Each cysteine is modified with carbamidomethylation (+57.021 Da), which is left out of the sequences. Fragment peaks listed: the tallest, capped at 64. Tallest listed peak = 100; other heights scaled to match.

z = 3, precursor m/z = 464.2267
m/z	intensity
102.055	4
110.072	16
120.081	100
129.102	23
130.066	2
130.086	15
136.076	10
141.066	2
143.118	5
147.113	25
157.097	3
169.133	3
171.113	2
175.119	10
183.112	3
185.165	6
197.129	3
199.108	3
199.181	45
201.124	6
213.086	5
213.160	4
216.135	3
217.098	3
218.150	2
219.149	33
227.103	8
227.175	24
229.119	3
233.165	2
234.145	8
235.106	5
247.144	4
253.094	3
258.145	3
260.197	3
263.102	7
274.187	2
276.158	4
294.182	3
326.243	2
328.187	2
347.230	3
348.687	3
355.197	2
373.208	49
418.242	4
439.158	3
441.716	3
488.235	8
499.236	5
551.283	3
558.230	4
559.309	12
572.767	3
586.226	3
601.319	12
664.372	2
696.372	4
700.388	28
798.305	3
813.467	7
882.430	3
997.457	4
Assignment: FVFDADHPDISK (prob. 99%)
Modifications: none
Molecular formula: C64H91N15O20
Precursor mass error: +1.3 ppm
Bonds covered: 8 of 11
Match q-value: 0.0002
Source protein: Probable histone chaperone asf-1 (unc-85, Q19326)
Precursor neutral mass: 1389.658 Da
Peak labels:
102.055	4	?
110.072	16	imm. H
120.081	100	imm. F
129.102	23	y1-H2O
130.066	2	?
130.086	15	y1-NH3
136.076	10	?
141.066	2	?
143.118	5	?
147.113	25	y1
157.097	3	?
169.133	3	?
171.113	2	?
175.119	10	?
183.112	3	int IS-H2O
185.165	6	?
197.129	3	?
199.108	3	?
199.181	45	?
201.124	6	int IS
213.086	5	int PD
213.160	4	?
216.135	3	y2-H2O
217.098	3	?
218.150	2	?
219.149	33	a2
227.103	8	?
227.175	24	?
229.119	3	int DI
233.165	2	?
234.145	8	y2
235.106	5	int FD-CO
247.144	4	b2
253.094	3	int DH
258.145	3	?
260.197	3	?
263.102	7	int FD
274.187	2	?
276.158	4	?
294.182	3	?
326.243	2	?
328.187	2	?
347.230	3	y3
348.687	3	y6++
355.197	2	?
373.208	49	?
418.242	4	?
439.158	3	int DADH
441.716	3	y8++
488.235	8	?
499.236	5	y9++
551.283	3	?
558.230	4	?
559.309	12	y5
572.767	3	y10++
586.226	3	?
601.319	12	?
664.372	2	?
696.372	4	y6
700.388	28	?
798.305	3	?
813.467	7	?
882.430	3	y8
997.457	4	y9

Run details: Organisms in this study: Caenorhabditis elegans and Homo sapiens. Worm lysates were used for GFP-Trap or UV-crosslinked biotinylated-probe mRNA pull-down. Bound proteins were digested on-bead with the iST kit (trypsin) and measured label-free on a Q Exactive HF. Digestion was done with trypsin. Fragmentation by HCD; spectra measured on Q Exactive HF.